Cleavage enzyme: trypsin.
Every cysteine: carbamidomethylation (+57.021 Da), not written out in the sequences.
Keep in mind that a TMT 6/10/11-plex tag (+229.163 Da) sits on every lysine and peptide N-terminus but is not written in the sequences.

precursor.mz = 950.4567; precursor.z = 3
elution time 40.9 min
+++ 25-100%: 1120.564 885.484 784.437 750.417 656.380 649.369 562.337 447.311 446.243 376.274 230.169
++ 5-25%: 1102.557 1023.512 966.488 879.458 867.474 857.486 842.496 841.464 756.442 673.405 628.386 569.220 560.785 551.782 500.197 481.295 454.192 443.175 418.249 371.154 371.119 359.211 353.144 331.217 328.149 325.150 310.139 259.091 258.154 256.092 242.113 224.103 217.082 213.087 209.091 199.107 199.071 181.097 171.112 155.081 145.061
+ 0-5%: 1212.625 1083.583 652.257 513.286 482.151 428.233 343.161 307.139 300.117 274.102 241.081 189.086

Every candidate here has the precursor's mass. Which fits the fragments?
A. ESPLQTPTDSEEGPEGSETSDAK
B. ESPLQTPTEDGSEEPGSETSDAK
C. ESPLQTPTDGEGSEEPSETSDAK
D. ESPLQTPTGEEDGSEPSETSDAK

Answer: B
Matched b and y fragment ions: 14 for A, 17 for B, 13 for C and 13 for D.

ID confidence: near certain
Ion assignments: 376.274 is y1, 447.311 is y2, 562.337 is y3, 649.369 is y4, 750.417 is y5, 879.458 is y6, 966.488 is y7, 1023.512 is y8, 1120.564 is y9, 560.785 is y9^2, 359.211 is b1, 446.243 is b2, 656.380 is b4, 784.437 is b5, 885.484 is b6, 1083.583 is b8, 1212.625 is b9, 1102.557 is y9-H2O, 551.782 is y9-H2O^2, 428.233 is b2-H2O, 867.474 is b6-H2O, 331.217 is a1, 418.249 is a2, 628.386 is a4, 756.442 is a5, 857.486 is a6, 145.061 is internal-GS, 155.081 is internal-PG, 171.112 is internal-TP-CO, 181.097 is internal-TP-H2O, 189.086 is internal-TS, 199.071 is internal-SE-H2O, 199.107 is internal-TP, 217.082 is internal-SE, 224.103 is internal-PGS-H2O, 241.081 is internal-EE-H2O, 242.113 is internal-PGS, 256.092 is internal-GSE-H2O, 259.091 is internal-EE, 274.102 is internal-GSE, 310.139 is internal-PTE-H2O, 328.149 is internal-PTE, 371.154 is internal-EPGS, 443.175 is internal-PTED, 500.197 is internal-PTEDG, 230.169 is whole tag